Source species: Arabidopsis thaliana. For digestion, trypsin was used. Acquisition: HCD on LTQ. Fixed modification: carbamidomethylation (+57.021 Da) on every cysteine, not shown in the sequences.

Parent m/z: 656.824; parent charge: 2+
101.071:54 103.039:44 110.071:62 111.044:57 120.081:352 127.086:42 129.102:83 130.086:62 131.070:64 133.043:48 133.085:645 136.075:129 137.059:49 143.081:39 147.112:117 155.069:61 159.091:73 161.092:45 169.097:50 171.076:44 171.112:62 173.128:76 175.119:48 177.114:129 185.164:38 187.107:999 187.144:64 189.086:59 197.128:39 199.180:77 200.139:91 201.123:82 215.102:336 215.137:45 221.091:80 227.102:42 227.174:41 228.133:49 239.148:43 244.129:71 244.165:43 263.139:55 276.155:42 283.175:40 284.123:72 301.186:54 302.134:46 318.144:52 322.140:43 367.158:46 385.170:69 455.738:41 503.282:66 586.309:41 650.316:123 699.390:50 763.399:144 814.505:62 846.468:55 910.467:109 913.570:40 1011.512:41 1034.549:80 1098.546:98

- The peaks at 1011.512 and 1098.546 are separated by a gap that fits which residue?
  The peaks are 87.034 apart, matching serine (S) with residue mass 87.032.

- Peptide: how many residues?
  Its length is 11 residues.

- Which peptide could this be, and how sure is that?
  {"DVSTFIM(ox)NLEK": 0.99}

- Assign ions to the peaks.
  147.112 y1
276.155 y2
503.282 y4
650.316 y5
763.399 y6
910.467 y7
455.738 y7²⁺
1011.512 y8
1098.546 y9
215.102 b2
302.134 b3
129.102 y1-H2O
130.086 y1-NH3
846.468 y7-CH4SO
1034.549 y9-CH4SO
284.123 b3-H2O
385.170 b4-H2O
187.107 a2
161.092 internal-ST-CO
171.076 internal-ST-H2O
189.086 internal-ST
200.139 internal-NL-CO
228.133 internal-NL
120.081 imm(F)

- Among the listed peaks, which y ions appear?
  y1, y2, y4, y5, y6, y7, y8 and y9.

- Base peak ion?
  Ion a2 is the peak at m/z 187.107: the first 2 residues (DV), charge 1+, minus CO.

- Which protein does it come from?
  (thale cress) hypothetical protein (AT9943_LOCUS12349, A0A7G2ETK8), residues 225 to 235 (not unique: other genes encoding it, 8).

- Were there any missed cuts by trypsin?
  No missed cleavages.